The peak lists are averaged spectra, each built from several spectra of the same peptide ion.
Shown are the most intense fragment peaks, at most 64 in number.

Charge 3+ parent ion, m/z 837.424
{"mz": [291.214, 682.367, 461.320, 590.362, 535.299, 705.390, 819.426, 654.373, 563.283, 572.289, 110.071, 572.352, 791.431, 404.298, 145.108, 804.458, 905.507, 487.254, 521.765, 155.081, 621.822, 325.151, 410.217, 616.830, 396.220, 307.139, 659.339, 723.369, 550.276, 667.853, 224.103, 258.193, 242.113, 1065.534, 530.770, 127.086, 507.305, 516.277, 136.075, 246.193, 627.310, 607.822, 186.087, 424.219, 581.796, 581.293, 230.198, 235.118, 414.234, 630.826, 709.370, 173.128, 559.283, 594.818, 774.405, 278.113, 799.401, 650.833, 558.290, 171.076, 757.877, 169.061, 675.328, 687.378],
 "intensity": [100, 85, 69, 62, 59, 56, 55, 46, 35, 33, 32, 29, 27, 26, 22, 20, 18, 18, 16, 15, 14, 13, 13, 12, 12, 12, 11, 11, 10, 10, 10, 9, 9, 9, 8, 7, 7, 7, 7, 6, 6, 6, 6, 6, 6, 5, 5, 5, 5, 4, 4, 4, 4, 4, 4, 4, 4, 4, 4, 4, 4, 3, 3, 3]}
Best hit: [+144.1021]-LYNFHPGSTVGQC[+57.0215]TVDEGIK[+144.1021]
Posterior probability: 99%
Modified residues: an iTRAQ 4-plex tag on the N-terminus, carbamidomethylation on C13 and an iTRAQ 4-plex tag on K20
Taxon: Plasmodium falciparum
Residues the ladder does not order: Y2-N3, P6-G7
Ion assignments:
110.071: imm(H)
127.086: int(PG-CO)
136.075: imm(Y)
145.108: tag ion
155.081: int(PG)
186.087: int(GQ)
224.103: int(PGS-H2O)
230.198: a1
235.118: int(HP)
242.113: int(PGS)
258.193: b1
278.113: int(YN)
291.214: y1
404.298: y2
410.217: b5++
461.320: y3
487.254: b7++
507.305: a3
521.765: b8-H2O++
530.770: b8++
535.299: b3
572.289: b9-H2O++
572.352: y4-H2O
581.293: b9++
581.796: b9++ M+1
590.362: y4
621.822: b10-H2O++
630.826: b10++
654.373: a4
659.339: b11++
682.367: b4
687.378: y5-H2O
705.390: y5
723.369: b12++
791.431: a5
804.458: y6
819.426: b5
905.507: y7
1065.534: y8

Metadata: The sample was obtained from Plasmodium falciparum. Ion dissociation was performed by HCD.